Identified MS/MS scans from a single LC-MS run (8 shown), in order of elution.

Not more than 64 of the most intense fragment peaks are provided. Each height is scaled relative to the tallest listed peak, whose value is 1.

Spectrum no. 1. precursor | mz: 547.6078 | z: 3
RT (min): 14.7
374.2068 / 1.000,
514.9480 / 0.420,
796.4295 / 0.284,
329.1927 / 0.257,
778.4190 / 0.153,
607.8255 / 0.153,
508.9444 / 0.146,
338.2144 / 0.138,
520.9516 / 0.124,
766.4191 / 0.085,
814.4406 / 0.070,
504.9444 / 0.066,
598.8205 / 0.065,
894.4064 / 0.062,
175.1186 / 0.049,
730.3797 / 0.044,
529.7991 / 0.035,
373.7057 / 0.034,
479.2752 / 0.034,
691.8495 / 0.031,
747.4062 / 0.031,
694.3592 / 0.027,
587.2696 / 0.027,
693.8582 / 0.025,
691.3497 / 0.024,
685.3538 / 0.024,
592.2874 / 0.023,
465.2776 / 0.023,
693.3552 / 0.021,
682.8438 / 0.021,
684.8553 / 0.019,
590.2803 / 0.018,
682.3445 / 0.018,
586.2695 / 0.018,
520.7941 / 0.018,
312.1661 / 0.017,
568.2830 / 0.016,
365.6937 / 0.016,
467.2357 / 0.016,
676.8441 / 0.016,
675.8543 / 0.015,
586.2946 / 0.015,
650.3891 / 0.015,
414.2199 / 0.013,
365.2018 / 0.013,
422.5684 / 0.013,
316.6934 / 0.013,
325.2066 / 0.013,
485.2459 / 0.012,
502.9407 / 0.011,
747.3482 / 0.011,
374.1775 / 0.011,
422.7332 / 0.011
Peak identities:
mz,ion
175.12,y1
312.17,y3-NH3
316.69,b3++
329.19,y3
365.20,b4-H2O++
365.69,b4-NH3++
374.21,b4++
414.22,b5-NH3++
422.73,b5++
479.28,b6++
485.25,y5-H3PO4
514.95,p-H3PO4+++
520.79,b7-H2O++
529.80,b7++
586.29,y6-H3PO4
607.83,b9-H3PO4++
730.38,b4-NH3
747.41,b4
796.43,y8-H3PO4
894.41,y8
Leading candidate: (tmtpro)-RGNDPLTSS(ph)PGR (confidence 85%); (tmtpro)-RGNDPLTS(ph)SPGR (confidence 5%)
These differ only in where the modification sits.
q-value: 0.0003 | Precursor neutral mass: 1639.802 Da | Order not fixed by the main ion series: R1-N3, S8-S9, P10-G11

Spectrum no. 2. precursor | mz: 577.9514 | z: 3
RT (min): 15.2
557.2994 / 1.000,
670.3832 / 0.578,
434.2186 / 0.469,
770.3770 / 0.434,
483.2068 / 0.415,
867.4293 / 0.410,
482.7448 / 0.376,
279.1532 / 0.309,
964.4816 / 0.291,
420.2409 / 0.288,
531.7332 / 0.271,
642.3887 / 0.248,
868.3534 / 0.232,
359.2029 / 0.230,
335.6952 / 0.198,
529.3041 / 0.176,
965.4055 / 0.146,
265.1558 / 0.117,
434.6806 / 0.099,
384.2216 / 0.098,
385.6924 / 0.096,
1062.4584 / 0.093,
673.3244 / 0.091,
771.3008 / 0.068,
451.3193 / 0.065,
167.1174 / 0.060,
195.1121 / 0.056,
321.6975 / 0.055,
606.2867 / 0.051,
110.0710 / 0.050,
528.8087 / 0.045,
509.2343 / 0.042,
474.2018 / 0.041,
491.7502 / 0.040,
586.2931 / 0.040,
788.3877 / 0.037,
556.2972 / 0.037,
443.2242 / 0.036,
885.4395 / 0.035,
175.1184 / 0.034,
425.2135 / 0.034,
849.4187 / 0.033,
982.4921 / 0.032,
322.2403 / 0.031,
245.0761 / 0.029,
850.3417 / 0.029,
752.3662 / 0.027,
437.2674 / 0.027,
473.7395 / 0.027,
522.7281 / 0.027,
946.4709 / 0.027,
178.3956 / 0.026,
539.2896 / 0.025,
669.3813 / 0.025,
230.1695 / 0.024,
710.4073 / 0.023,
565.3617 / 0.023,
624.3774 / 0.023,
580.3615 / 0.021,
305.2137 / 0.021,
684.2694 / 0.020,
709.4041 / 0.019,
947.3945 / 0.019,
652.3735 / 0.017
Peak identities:
mz,ion
110.07,H immonium
167.12,internal-PP-CO
175.12,y1
195.11,internal-PP
279.15,b2++
305.21,intact tag
335.70,b3++
359.20,y3
384.22,b4++
385.69,y8-H3PO4++
420.24,b1
434.22,y9-H3PO4++
434.68,y8++
474.20,y9-H2O++
482.74,y10-H3PO4++
483.21,y9++
522.73,y10-H2O++
529.30,a2
531.73,y10++
539.29,b2-H2O
557.30,b2
586.29,y6-H3PO4
642.39,a3
652.37,b3-H2O
670.38,b3
673.32,y7-H3PO4
684.27,y6
770.38,y8-H3PO4
771.30,y7
850.34,y8-H2O
867.43,y9-H3PO4
868.35,y8
947.39,y9-H2O
964.48,y10-H3PO4
965.41,y9
1062.46,y10
Leading candidate: (tmtpro)-DHLPPPSSAS(ph)PSR (confidence 90%); (tmtpro)-DHLPPPSS(ph)ASPSR (confidence 10%)
These differ only in where the modification sits.
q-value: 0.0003 | Precursor neutral mass: 1730.832 Da | Order not fixed by the main ion series: S8-S10, P11-S12

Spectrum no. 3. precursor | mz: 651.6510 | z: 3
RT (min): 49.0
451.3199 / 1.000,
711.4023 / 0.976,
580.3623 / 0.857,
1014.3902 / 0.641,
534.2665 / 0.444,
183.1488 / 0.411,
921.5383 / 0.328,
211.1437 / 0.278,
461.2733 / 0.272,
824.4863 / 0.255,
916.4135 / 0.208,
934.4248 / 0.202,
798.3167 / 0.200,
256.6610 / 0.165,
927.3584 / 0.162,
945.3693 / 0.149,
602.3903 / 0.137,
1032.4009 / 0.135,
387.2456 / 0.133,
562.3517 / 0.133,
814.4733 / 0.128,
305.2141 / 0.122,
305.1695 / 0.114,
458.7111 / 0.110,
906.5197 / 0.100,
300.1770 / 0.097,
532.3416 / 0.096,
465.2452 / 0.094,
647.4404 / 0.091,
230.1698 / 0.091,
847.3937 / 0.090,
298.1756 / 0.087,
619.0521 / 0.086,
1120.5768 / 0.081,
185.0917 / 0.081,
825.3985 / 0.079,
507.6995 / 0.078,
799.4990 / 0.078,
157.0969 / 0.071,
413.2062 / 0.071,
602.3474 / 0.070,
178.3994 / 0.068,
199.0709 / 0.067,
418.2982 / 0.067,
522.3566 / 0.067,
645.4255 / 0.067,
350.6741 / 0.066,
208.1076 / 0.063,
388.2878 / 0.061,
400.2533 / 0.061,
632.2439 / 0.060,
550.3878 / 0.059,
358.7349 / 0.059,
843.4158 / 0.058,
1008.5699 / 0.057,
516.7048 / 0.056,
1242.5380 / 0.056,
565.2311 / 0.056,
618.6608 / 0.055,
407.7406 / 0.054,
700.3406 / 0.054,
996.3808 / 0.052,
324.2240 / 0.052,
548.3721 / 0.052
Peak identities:
mz,ion
157.10,internal-PS-CO
183.15,internal-PL-CO
185.09,internal-PS
211.14,internal-PL
298.18,internal-SPL
305.21,intact tag
451.32,y1
461.27,y5++
465.25,b1
534.27,b2-H3PO4
562.35,y2-H2O
580.36,y2
632.24,b2
711.40,y3
798.32,b4-H2O
824.49,y4
847.39,b5-H3PO4
921.54,y5
927.36,b5-H2O
934.42,b6-H3PO4
945.37,b5
1008.57,y6
1014.39,b6-H2O
1032.40,b6
1120.58,y7-NH3
1242.54,b8
Leading candidate: (tmtpro)-C(cam)S(ph)PSESPLMEK(tmtpro) (confidence 99%)
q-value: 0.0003 | Precursor neutral mass: 1951.931 Da | Order not fixed by the main ion series: P3-E5

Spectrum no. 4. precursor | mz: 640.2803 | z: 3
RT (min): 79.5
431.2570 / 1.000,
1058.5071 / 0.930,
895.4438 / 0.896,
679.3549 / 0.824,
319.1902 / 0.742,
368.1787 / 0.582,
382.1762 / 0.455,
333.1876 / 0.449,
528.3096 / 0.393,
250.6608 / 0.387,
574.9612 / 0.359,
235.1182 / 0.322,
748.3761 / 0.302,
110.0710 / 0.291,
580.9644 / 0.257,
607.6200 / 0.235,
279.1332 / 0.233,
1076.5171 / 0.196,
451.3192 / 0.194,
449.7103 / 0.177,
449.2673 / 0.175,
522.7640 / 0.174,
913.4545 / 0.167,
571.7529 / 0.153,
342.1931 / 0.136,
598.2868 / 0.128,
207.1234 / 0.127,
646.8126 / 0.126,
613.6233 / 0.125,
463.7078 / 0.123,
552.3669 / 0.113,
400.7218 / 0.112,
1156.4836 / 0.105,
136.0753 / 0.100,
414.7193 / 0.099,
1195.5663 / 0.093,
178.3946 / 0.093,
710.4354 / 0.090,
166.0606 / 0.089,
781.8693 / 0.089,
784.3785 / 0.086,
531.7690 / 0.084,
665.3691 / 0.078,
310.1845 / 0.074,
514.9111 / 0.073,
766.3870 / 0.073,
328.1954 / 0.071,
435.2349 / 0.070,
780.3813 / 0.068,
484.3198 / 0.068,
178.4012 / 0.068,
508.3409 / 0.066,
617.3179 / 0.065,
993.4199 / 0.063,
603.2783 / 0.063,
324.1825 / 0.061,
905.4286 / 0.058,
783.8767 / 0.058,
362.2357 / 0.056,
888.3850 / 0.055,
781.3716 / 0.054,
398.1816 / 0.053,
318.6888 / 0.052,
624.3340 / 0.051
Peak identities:
mz,ion
110.07,H immonium
136.08,Y immonium
207.12,internal-PH-CO
235.12,internal-PH
279.13,y2
333.19,b4-H3PO4++
362.24,b1
382.18,b4++
398.18,internal-PHY
414.72,b5-H3PO4++
431.26,b2-H3PO4
435.23,y3
463.71,b5++
528.31,b3-H3PO4
571.75,b7-H3PO4++
598.29,a3
607.62,p-H3PO4+++
646.81,y10-H3PO4++
665.37,b4-H3PO4
679.35,y5
748.38,y6-H3PO4
895.44,y7-H3PO4
993.42,y7
1058.51,y8-H3PO4
1156.48,y8
1195.57,y9-H3PO4
Leading candidate: (tmtpro)-GS(ph)PHYFS(ph)PFRPY (confidence 99%)
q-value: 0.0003 | Precursor neutral mass: 1917.819 Da | Order not fixed by the main ion series: S2-H4, F6-S7, P8-F9, P11-Y12

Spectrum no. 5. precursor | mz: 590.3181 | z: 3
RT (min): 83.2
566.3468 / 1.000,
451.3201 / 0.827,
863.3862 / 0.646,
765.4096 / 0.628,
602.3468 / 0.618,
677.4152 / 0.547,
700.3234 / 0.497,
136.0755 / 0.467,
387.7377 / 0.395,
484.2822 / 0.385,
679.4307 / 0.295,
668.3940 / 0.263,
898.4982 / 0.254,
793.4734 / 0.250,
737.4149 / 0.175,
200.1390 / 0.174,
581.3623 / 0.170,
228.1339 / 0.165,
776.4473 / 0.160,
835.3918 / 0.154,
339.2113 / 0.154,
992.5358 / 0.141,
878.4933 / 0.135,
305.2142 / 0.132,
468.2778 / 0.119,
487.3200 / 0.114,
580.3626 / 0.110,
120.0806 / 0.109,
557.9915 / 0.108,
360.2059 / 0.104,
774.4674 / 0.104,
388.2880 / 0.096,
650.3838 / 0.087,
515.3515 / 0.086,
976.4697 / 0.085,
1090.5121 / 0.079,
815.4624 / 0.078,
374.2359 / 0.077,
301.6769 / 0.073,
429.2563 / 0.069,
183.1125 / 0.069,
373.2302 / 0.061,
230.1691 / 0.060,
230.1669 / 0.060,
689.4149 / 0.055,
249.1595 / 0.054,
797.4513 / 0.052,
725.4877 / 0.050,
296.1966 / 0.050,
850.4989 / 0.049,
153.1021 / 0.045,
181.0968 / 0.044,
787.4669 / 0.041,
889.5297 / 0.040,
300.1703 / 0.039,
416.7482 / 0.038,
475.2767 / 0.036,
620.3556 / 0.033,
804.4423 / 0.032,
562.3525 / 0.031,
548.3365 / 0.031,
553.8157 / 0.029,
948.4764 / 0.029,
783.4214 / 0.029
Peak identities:
mz,ion
136.08,Y immonium
200.14,internal-LN-CO
228.13,internal-LN
305.21,intact tag
451.32,y1
487.32,b2-H3PO4
548.34,y2-H2O
566.35,y2
602.35,b3-H3PO4
679.43,y3
700.32,b3
765.41,b4-H3PO4
776.45,y4-NH3
793.47,y4
835.39,a4
863.39,b4
878.49,b5-H3PO4
889.53,y5-NH3
948.48,a5
976.47,b5
992.54,b6-H3PO4
1090.51,b6
Leading candidate: (tmtpro)-S(ph)LDYLNLDK(tmtpro) (confidence 99%)
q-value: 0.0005 | Precursor neutral mass: 1767.932 Da | Order not fixed by the main ion series: S1-D3

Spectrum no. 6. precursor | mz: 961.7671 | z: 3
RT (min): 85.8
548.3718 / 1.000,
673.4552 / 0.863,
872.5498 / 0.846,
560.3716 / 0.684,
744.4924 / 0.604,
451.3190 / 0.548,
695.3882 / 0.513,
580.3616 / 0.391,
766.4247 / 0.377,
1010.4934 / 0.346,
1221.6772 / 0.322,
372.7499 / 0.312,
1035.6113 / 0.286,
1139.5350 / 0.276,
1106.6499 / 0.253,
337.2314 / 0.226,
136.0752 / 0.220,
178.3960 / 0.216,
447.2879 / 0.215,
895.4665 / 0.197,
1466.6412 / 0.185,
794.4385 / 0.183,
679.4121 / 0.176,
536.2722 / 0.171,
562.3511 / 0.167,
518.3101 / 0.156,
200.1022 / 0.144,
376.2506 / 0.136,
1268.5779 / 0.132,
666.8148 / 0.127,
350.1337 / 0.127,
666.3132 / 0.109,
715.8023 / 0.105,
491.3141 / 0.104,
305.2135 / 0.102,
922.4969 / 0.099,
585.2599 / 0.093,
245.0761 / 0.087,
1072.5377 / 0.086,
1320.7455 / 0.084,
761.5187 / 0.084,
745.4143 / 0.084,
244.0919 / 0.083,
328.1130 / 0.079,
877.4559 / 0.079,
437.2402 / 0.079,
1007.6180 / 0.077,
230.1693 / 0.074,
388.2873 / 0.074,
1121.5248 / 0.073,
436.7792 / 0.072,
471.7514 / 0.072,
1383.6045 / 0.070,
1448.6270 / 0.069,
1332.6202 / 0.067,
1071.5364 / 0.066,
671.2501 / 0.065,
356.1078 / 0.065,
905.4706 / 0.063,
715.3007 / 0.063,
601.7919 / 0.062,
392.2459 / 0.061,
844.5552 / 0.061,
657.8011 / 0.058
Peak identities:
mz,ion
305.21,intact tag
392.25,b1
451.32,y1
491.31,b2
548.37,y2
562.35,b3
679.41,y3
745.41,b5-H3PO4
794.44,y4
905.47,y5-NH3
922.50,y5
Leading candidate: (tmtpro)-SVAS(ph)NQS(ph)EMEFSSLQDMPK(tmtpro) (confidence 98%)
Precursor neutral mass: 2882.279 Da | Order not fixed by the main ion series: S4-L14

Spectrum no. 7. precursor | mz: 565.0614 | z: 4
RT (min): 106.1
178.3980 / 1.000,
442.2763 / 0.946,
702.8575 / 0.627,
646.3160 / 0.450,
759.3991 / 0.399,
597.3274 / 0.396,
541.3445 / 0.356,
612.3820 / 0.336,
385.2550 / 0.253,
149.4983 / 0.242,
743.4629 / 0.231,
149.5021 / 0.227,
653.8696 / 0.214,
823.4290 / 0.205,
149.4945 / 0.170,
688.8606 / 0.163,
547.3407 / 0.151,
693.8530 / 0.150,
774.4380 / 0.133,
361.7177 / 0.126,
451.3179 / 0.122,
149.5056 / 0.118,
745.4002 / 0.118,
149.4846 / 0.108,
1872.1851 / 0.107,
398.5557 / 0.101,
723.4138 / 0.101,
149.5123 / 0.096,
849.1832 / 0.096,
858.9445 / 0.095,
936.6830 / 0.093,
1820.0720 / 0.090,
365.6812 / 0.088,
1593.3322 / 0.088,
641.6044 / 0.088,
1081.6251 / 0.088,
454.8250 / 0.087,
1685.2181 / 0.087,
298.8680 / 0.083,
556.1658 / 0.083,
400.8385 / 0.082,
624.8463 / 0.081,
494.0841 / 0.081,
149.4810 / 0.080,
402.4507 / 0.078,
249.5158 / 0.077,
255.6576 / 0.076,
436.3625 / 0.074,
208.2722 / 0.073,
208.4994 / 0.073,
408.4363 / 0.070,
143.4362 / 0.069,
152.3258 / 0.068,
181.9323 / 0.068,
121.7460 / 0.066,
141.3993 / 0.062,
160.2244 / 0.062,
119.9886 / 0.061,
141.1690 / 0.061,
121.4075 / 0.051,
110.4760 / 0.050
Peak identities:
mz,ion
385.26,y3
442.28,y4
541.34,y5
547.34,b2
597.33,b8-H3PO4++
612.38,y6
646.32,b8++
653.87,b9-H3PO4++
693.85,b9-H2O++
702.86,b9++
723.41,y7-NH3
743.46,b4-H3PO4
759.40,b10++
774.44,b11-H3PO4++
823.43,b11++
858.94,b12++
Leading candidate: (tmtpro)-IEIT(ph)PSHELIQAVGPLR (confidence 90%); (tmtpro)-IEITPS(ph)HELIQAVGPLR (confidence 10%)
These differ only in where the modification sits.
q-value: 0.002 | Precursor neutral mass: 2256.216 Da | Order not fixed by the main ion series: I1-E2, I3-E8, P15-R17

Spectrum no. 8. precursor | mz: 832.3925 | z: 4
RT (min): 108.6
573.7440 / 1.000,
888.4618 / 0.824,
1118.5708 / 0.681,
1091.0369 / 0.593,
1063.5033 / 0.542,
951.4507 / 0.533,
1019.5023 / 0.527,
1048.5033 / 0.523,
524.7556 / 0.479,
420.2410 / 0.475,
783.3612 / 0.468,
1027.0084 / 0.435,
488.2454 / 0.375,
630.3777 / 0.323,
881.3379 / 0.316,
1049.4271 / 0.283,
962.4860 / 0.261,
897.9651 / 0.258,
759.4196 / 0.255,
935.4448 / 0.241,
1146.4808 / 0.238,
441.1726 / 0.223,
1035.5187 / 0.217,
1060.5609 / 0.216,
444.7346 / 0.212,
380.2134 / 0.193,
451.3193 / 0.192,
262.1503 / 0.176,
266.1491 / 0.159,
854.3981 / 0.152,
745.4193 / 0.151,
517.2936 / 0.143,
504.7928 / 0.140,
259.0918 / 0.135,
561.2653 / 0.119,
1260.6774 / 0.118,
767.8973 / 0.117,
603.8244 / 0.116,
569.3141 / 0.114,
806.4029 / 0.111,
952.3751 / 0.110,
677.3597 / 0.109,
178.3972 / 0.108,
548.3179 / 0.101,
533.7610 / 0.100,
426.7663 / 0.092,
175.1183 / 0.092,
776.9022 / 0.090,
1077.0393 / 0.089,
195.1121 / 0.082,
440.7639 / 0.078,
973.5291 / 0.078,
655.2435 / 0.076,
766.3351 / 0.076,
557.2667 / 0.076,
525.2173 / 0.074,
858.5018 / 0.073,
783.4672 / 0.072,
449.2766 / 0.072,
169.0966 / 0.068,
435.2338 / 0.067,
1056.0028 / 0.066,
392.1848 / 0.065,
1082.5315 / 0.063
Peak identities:
mz,ion
169.10,internal-PA
175.12,y1
195.11,internal-PP
259.09,internal-EE
262.15,y2
266.15,internal-PPA
392.18,y7-H3PO4++
420.24,b1
435.23,internal-PLSH
441.17,y7++
488.25,y4
517.29,b2
524.76,y10-H3PO4++
525.22,y9++
548.32,internal-PLSHL
557.27,y5-H3PO4
573.74,y10++
630.38,b3
655.24,y5
677.36,internal-PLSHLE
759.42,b4
767.90,b11-H2O++
776.90,b11++
783.36,y7-H3PO4
854.40,y8-H3PO4
881.34,y7
888.46,b5
897.97,b13++
951.45,y9-H3PO4
952.38,y8
962.49,b14++
1019.50,b6
1027.01,b15++
1048.50,y10-H3PO4
1049.43,y9
1056.00,y19-H3PO4++
1082.53,b16-NH3++
1091.04,b16++
1118.57,b7
1146.48,y10
Leading candidate: (tmtpro)-DPLEEMVPLSHLEEEQPPAPES(ph)PESR (confidence 99%)
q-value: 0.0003 | Precursor neutral mass: 3325.541 Da | Order not fixed by the main ion series: P8-H11, L12-E13, P20-E21, P23-E24

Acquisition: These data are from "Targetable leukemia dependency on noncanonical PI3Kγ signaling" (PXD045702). The sample was sourced from Homo sapiens. Recorded for this sample: extract: phosphopeptide enrichment (Fe-NTA). The digest was prepared with trypsin. MS2 spectra: HCD, acquired on Orbitrap Fusion Lumos.